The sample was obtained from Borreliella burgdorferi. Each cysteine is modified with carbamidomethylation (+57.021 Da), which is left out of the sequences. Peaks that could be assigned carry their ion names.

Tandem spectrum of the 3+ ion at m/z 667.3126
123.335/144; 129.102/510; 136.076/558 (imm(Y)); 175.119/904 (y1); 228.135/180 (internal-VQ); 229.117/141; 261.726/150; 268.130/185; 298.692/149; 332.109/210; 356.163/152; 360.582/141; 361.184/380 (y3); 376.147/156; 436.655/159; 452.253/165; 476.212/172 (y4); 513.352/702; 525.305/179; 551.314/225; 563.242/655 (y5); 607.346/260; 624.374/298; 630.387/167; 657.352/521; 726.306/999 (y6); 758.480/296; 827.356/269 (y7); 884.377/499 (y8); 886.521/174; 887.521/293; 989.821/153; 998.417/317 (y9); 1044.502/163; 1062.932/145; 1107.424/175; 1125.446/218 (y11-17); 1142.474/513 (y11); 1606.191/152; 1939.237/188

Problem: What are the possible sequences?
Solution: (ac)-M(ox)KELAVQSGNGTYSDADR
Assignment confidence: high, 90%
Other contenders: none

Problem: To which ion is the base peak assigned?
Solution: m/z 726.306 is identified as y6, representing the last 6 residues (YSDADR), charge 1+.

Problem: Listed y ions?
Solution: y1, y3, y4, y5, y6, y7, y8, y9 and y11.